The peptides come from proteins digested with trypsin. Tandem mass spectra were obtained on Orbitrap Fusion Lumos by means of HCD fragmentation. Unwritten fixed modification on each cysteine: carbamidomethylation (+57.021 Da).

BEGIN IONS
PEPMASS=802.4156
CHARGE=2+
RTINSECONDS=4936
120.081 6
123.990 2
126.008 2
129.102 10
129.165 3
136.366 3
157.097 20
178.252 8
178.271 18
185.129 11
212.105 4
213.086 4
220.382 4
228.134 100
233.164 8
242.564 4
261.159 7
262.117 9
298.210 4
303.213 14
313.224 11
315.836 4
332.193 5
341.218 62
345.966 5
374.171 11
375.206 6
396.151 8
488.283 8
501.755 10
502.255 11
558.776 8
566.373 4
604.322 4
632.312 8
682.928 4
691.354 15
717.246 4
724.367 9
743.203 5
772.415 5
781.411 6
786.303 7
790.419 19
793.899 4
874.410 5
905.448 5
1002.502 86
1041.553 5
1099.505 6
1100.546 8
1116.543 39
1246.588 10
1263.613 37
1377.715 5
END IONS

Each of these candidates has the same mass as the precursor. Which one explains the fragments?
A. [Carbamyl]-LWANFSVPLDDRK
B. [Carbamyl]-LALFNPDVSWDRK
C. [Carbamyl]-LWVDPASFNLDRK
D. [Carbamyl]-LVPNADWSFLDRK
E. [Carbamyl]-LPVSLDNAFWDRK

B, peptide [Carbamyl]-LALFNPDVSWDRK. b and y ions matched: 3 for A, 16 for B, 3 for C, 3 for D and 4 for E.

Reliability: highly likely
Ion assignments:
303.21,y2
604.32,y4
691.35,y5
790.42,y6
905.45,y7
1002.50,y8
501.76,y8(2+)
1116.54,y9
558.78,y9(2+)
1263.61,y10
632.31,y10(2+)
724.37,y12(2+)
157.10,b1
228.13,b2
341.22,b3
488.28,b4
772.42,y6-H2O
1099.51,y9-NH3
1246.59,y10-NH3
129.10,a1
313.22,a3
793.90,precursor-NH3(2+)
185.13,AL internal
212.11,NP internal
213.09,PD internal
233.16,LF-CO internal
261.16,LF internal
262.12,FN internal
375.21,LFN internal
120.08,Imm-F
502.26,y8(2+) 13C